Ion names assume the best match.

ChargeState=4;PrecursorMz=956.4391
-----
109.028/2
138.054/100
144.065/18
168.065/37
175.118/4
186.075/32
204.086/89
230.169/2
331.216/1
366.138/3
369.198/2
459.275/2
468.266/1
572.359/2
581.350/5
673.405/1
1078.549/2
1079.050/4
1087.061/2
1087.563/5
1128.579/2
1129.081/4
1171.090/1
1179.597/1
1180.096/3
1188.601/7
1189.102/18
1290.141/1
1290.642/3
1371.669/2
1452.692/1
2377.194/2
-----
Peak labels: [(175.118, "y1"), (369.198, "y3"), (468.266, "y4"), (581.350, "y5"), (331.216, "b1"), (459.275, "b2"), (572.359, "b3"), (673.405, "b4"), (138.054, "HexNAc fragment oxonium"), (144.065, "HexNAc fragment oxonium"), (168.065, "HexNAc-2H2O oxonium"), (186.075, "HexNAc-H2O oxonium"), (204.086, "HexNAc oxonium"), (366.138, "HexHexNAc oxonium"), (1087.061, "Y0++"), (1188.601, "Y1++"), (1290.141, "Y2++"), (230.169, "tag ion"), (1087.563, "Y0++ isotope"), (1189.102, "Y1++ isotope"), (1290.642, "Y2++ isotope")]
Proposed sequence: [TMT6plex]-TQLTC[Carbamidomethyl]SLNSSGVDIVGHR plus an N-glycan near 1648 Da; its composition is open, taking the precursor as the M+2 isotope peak (confidence 0.90)
Observed mass: 3821.727 Da

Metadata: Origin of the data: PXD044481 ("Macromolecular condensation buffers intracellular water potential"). This one is from Mus musculus. Recorded for this sample: material: primary lung fibroblasts; tmt channels: control, hypoosmotic, hyperosmotic, low temperature, high temperature (duplicates) mixed in one run. Enzyme used for proteolysis: trypsin. Note that the data were acquired on Q Exactive with HCD fragmentation.